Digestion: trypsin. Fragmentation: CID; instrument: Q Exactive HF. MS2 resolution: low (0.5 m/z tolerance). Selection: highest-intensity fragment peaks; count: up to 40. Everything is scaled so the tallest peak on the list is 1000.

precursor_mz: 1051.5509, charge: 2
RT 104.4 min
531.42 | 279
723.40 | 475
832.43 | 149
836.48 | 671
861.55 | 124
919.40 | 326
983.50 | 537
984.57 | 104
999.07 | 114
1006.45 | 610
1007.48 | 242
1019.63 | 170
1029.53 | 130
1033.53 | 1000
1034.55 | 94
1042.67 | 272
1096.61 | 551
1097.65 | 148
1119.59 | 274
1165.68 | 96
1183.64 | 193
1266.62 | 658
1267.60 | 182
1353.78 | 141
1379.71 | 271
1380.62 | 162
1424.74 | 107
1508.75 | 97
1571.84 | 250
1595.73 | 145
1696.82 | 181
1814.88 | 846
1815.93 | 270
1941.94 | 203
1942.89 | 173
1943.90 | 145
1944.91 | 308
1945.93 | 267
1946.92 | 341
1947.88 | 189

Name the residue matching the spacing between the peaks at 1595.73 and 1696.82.
The interval measures 101.09 and matches threonine (T), residue mass 101.05.

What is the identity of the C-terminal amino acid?
Arginine, R.

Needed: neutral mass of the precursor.
2101.087 Da, where the mass equals 2 times (m/z − 1.00728).

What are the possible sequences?
[TMTpro]-TTSEIFLSSTAEGADLR - 99%

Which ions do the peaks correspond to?
531.42: y5+
723.40: b4+
832.43: y8+
836.48: b5+
919.40: y9+
983.50: b6+
984.57: b6+ isotope
1006.45: y10+
1007.48: y10+ isotope
1042.67: prec-H2O++
1096.61: b7+
1097.65: b7+ isotope
1119.59: y11+
1165.68: b8-H2O+
1183.64: b8+
1266.62: y12+
1267.60: y12+ isotope
1353.78: b10-H2O+
1379.71: y13+
1380.62: y13+ isotope
1424.74: b11-H2O+
1508.75: y14+
1571.84: b12+
1595.73: y15+
1696.82: y16+
1814.88: b15+
1815.93: b15+ isotope

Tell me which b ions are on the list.
b4, b5, b6, b7, b8, b12 and b15.

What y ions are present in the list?
y5, y8, y9, y10, y11, y12, y13, y14, y15 and y16.

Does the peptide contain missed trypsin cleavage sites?
Missed sites: 0.